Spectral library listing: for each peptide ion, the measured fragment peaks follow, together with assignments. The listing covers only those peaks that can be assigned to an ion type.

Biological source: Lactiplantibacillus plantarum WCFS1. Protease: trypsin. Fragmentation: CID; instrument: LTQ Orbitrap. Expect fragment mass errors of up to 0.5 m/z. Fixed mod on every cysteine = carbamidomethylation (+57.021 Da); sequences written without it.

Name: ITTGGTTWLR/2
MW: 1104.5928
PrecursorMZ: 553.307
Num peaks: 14
175.2 43 y1
215.2 87 b2
437.2 997 y8-H2O²⁺
446.3 227 y8²⁺
474.3 104 y3
496.7 119 y9²⁺
513.3 45 b6-H2O
544.4 839 precursor-H2O²⁺
575.3 128 y4
676.4 86 y5
733.4 183 y6
790.5 296 y7
891.4 999 y8
892.5 90 y8 M+1
Probability: 99%

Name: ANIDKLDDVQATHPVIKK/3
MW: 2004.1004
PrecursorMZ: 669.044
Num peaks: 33
244.2 100 y4²⁺
525.1 65 b5-NH3
551.9 118 y10-H2O²⁺
556.8 79 b10²⁺
560.8 431 y10²⁺
584.3 367 y5
585.4 68 y5 M+1
607.5 159 y16³⁺
618.4 125 y11²⁺
633.9 74 b12-H2O²⁺
645.3 68 y17³⁺
655.4 76 b6
702.5 89 b13-H2O²⁺
711.3 145 b13²⁺
721.5 170 y6
723.5 86 y13-H2O²⁺
732.5 412 y13²⁺
770.5 192 b7
787.5 99 y14-H2O²⁺
796.3 203 y14²⁺
809.6 183 b15²⁺
844.9 101 y15-H2O²⁺
853.9 298 y15²⁺
866.1 581 b16²⁺
875.4 69 y8-H2O
885.3 321 b8
893.4 194 y8
910.7 189 y16²⁺
921.1 216 b17-H2O²⁺
930.2 999 b17²⁺
984.4 68 b9
1284.5 101 b12
1421.5 65 b13
Probability: 99%

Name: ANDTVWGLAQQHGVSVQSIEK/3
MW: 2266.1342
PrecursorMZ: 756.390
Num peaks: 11
483.1 34 b5-H2O
501.1 47 b5
502.1 12 b5 M+1
687.2 21 b6
706.0 119 y13²⁺
739.4 34 b14²⁺
791.0 370 y15²⁺
884.2 999 y16²⁺
933.9 149 y17²⁺
984.3 76 y18²⁺
1041.8 118 y19²⁺
Probability: 99%

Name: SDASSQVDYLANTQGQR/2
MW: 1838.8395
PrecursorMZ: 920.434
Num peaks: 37
360.2 142 y3
470.2 31 y4-H2O
488.4 158 y4
558.2 44 b6-H2O
589.4 268 y5
657.2 87 b7-H2O
675.1 180 b7
685.3 114 y6-H2O
703.3 711 y6
740.3 44 y13²⁺
772.2 41 b8-H2O
774.4 999 y7
790.2 169 b8
819.4 49 y15²⁺
869.3 28 y8-H2O
870.5 69 y8-NH3
887.4 537 y8
911.4 250 precursor-H2O²⁺
935.2 92 b9-H2O
953.4 112 b9
1032.5 36 y9-H2O
1048.2 158 b10-H2O
1050.6 377 y9
1066.3 405 b10
1137.2 337 b11
1147.7 47 y10-H2O
1165.6 757 y10
1246.5 30 y11-H2O
1247.6 31 y11-NH3
1251.3 179 b12
1264.7 253 y11
1334.4 70 b13-H2O
1352.3 89 b13
1392.6 71 y12
1479.6 55 y13
1647.6 49 b16-H2O
1665.6 69 b16
Probability: 99%